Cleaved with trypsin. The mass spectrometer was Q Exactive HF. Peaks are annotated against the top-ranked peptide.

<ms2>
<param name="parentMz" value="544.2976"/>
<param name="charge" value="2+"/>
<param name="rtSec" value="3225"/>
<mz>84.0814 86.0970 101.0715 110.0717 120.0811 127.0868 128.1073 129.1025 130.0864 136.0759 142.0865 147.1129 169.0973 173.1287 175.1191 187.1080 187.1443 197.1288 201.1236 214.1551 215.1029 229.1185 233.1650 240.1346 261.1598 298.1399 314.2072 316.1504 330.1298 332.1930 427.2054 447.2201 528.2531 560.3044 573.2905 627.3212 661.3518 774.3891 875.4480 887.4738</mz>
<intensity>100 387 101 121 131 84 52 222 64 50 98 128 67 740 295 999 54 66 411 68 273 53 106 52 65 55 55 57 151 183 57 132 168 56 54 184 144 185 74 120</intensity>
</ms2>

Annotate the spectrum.
* 175.1191 = y1
* 427.2054 = y3
* 528.2531 = y4
* 627.3212 = y5
* 774.3891 = y6
* 887.4738 = y7
* 201.1236 = b2
* 314.2072 = b3
* 173.1287 = a2
* 233.1650 = int(LF-CO)
* 261.1598 = int(LF)
* 86.0970 = immonium L/I
* 110.0717 = immonium H
* 120.0811 = immonium F

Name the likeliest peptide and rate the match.
TVLFVTHDR
Probability correct: 99%

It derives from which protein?
ATP-binding cassette domain-containing protein (GO793_16710, A0A6B0BS66), residues 208 to 216 (shared; other genes: 19).